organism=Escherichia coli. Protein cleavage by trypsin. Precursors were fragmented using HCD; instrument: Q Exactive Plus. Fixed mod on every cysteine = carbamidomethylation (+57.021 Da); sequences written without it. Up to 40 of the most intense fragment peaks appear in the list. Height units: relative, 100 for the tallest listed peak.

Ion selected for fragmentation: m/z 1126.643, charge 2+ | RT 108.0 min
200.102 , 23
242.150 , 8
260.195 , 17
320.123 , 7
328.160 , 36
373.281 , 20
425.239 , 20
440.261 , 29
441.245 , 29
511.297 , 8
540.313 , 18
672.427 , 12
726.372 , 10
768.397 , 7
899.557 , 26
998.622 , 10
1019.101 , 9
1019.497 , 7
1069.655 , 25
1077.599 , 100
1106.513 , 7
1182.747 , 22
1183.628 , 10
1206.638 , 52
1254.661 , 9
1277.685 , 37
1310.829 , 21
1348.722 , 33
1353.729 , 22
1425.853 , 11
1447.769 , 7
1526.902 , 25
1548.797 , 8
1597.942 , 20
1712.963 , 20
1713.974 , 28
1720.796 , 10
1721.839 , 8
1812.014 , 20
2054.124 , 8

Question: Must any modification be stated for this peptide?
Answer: No modification to report.

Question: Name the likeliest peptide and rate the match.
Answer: AQQIVDATDKLAVNIGLEILK
Estimated probability: 0.99
Next best: none in contention

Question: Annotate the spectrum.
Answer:
- y2, 260.195
- y3, 373.281
- y6, 672.427
- y8, 899.557
- y9, 998.622
- y10, 1069.655
- y11, 1182.747
- y12, 1310.829
- y13, 1425.853
- y14, 1526.902
- y15, 1597.942
- y16, 1712.963
- y17, 1812.014
- b2, 200.102
- b3, 328.160
- b4, 441.245
- b5, 540.313
- b7, 726.372
- b11, 1183.628
- b12, 1254.661
- b13, 1353.729
- internal QI, 242.150
- y16+i, 1713.974
Apparently also in the isolation window: YEQSVAEEAVVAPVVEETVAAEPIVQEAPAPR/3 at m/z 1126.57, with y4 440.261, y5 511.297, y7 768.397, y10 1077.599, y11 1206.638, y12 1277.685, y13 1348.722